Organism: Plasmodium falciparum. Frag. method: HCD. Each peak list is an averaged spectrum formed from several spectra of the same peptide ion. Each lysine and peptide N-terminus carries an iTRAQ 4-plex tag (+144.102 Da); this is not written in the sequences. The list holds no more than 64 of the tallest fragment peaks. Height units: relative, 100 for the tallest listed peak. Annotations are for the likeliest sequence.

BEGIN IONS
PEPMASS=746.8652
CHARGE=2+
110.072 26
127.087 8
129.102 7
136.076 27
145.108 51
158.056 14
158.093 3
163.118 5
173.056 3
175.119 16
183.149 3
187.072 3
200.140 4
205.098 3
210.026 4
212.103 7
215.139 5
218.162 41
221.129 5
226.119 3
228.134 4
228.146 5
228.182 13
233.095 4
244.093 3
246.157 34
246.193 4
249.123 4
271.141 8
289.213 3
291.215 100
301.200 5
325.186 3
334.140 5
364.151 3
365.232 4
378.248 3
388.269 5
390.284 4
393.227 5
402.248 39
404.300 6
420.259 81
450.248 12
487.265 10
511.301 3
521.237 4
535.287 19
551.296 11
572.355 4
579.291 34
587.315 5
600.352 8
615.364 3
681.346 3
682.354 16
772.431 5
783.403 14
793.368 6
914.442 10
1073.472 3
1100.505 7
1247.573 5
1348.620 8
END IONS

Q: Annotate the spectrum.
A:
145.108,whole tag
187.072,internal GE
205.098,internal FG
218.162,a1+
221.129,internal TF-CO
233.095,internal MT
246.157,b1+
249.123,internal TF
291.215,y1+
334.140,internal FGE
364.151,internal TFD
365.232,a2+
393.227,b2+
402.248,y2-H2O+
420.259,y2+
450.248,b3+
535.287,y3+
551.296,a4+
579.291,b4+
682.354,y4+
783.403,y5+
793.368,b6-H2O+
914.442,y6+
1073.472,b8+
1100.505,y8+
1247.573,y9+

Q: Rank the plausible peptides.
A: TFGEMTFDEK
Confidence in the match: 99%
Lower-ranked matches: none

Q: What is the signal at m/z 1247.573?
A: mz=1247.573; ion=y9+; description=the last 9 residues (FGEMTFDEK), charge 1+

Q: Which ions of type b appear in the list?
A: b1, b2, b3, b4 and b8.